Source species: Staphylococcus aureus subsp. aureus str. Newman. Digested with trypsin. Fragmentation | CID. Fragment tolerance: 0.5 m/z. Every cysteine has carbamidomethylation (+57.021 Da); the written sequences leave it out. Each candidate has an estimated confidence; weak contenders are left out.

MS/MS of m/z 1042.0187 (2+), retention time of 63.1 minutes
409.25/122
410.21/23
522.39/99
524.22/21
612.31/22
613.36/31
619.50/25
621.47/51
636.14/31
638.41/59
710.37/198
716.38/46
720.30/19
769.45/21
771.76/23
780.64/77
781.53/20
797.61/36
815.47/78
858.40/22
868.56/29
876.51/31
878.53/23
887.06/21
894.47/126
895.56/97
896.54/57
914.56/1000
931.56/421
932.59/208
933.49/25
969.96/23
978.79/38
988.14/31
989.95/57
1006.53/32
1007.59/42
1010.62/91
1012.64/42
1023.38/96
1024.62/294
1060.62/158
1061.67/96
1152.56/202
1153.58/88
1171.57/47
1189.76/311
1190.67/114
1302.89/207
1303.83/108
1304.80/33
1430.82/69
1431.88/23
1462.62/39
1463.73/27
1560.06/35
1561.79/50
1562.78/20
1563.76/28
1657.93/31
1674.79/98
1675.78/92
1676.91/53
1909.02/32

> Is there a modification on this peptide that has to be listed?
No.

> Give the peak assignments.
522.39 = y4, 621.47 = y5 +V, 931.56 = y8 +PNV, 1060.62 = y9 +E, 1189.76 = y10 +E, 1302.89 = y11 +I, 1430.82 = y12 +K, 780.64 = y13²⁺ +E, 524.22 = b4, 894.47 = b7 +EKI, 1023.38 = b8 +E, 1152.56 = b9 +E, 1462.62 = b12 +PNV, 1561.79 = b13 +V, 1674.79 = b14 +L, 1909.02 = b16 +PH, 914.56 = y8-NH3, 1171.57 = y10-H2O, 636.14 = b5-NH3, 876.51 = b7-H2O, 1006.53 = b8-NH3, 409.25 = y3 or b3, 932.59 = y8+i, 1061.67 = y9+i, 1153.58 = b9+i, 1190.67 = y10+i, 1303.83 = y11+i, 1431.88 = y12+i, 1463.73 = b12+i, 1562.78 = b13+i, 1675.78 = b14+i

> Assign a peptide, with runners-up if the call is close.
YMNDEKIEEPNVVLPHR
Est. probability: 99%

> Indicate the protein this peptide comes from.
Catabolite control protein A (ccpA, P67655), residues 305 to 321.

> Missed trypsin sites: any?
Missed sites: 1, after K6.

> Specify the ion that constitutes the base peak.
m/z 914.56 = y8-NH3; the last 8 residues (PNVVLPHR), charge 1+ after loss of ammonia.

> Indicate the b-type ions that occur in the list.
b4, b7, b8, b9, b12, b13, b14 and b16.